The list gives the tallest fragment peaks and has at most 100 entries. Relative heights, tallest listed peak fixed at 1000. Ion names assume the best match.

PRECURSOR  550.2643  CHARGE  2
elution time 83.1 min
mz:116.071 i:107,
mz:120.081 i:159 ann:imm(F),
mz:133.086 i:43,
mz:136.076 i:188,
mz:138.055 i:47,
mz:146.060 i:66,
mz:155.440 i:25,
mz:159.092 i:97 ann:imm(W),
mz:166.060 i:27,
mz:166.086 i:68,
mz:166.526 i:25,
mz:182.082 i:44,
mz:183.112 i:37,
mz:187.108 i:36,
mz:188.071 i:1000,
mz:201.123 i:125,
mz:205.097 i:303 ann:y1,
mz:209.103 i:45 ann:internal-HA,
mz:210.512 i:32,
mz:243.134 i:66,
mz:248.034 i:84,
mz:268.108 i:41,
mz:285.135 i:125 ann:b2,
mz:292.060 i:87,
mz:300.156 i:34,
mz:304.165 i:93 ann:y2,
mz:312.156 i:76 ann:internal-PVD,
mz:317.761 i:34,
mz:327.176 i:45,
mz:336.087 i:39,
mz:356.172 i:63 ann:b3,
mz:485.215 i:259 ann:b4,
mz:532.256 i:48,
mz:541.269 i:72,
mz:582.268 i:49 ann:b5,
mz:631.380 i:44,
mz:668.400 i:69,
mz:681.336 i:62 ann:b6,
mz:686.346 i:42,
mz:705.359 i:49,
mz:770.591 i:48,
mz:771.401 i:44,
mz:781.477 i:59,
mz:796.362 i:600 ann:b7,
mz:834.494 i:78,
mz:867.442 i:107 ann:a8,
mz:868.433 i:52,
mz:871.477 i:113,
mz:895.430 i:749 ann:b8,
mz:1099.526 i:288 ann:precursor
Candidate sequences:
- FHAEPVDVW (confidence 99%)
Modifications: none | Monoisotopic mass: 1098.5134 Da | Mass error: +0.5 ppm | Intensity explained: 50% | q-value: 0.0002 | Protein match: Serine/threonine-protein kinase Chk1 (CHEK1, O14757) | Residues: 184-192 | Species: Homo sapiens

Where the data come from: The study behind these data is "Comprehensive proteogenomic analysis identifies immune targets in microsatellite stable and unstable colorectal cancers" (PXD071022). Source organism: Homo sapiens. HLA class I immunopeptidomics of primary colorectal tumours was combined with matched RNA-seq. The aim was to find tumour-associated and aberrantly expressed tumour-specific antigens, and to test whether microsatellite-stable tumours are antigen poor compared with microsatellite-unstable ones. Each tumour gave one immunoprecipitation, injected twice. Sample details: material: primary tumor tissue (colon); clinical group: colorectal adenocarcinoma; extract: HLA class I peptides (W6/32 immunoprecipitation). No protease was added before measurement. Instrument | Orbitrap Ascend.